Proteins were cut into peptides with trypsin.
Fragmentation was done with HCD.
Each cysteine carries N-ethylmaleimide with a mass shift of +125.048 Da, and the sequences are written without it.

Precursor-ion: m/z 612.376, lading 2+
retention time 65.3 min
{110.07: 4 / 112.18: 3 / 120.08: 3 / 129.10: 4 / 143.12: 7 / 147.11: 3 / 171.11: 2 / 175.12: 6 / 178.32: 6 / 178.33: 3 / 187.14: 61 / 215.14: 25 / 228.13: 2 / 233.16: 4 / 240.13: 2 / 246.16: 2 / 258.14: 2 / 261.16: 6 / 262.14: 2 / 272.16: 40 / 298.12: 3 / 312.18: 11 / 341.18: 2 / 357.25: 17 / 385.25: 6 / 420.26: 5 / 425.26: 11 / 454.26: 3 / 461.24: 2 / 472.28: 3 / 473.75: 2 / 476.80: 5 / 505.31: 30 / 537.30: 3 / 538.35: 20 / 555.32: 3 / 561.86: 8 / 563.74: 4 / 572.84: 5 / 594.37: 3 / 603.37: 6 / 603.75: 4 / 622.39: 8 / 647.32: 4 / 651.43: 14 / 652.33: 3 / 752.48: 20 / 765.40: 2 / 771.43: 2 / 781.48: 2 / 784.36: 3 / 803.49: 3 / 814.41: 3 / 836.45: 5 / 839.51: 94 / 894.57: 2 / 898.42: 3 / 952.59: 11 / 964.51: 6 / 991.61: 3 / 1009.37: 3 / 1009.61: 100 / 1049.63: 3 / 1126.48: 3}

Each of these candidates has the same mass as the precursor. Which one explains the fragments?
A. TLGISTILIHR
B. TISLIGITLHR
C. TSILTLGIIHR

TLGISTILIHR, listed as A. Matched b and y fragment ions: 18 for A, 8 for B and 6 for C.

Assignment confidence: 99%
Peak labels: 110.07 -> imm(H), 143.12 -> LG-CO internal, 171.11 -> LG internal, 175.12 -> y1+, 187.14 -> a2+, 215.14 -> b2+, 240.13 -> GIS-H2O internal, 258.14 -> GIS internal, 272.16 -> b3+, 312.18 -> y2+, 357.25 -> a4+, 385.25 -> b4+, 420.26 -> y7++, 425.26 -> y3+, 454.26 -> b5-H2O+, 472.28 -> b5+, 476.80 -> y8++, 505.31 -> y9++, 538.35 -> y4+, 555.32 -> b6-H2O+, 561.86 -> y10++, 603.37 -> prec-H2O++, 651.43 -> y5+, 752.48 -> y6+, 781.48 -> b8-H2O+, 839.51 -> y7+, 894.57 -> b9-H2O+, 952.59 -> y8+, 991.61 -> y9-H2O+, 1009.61 -> y9+, 1049.63 -> b10+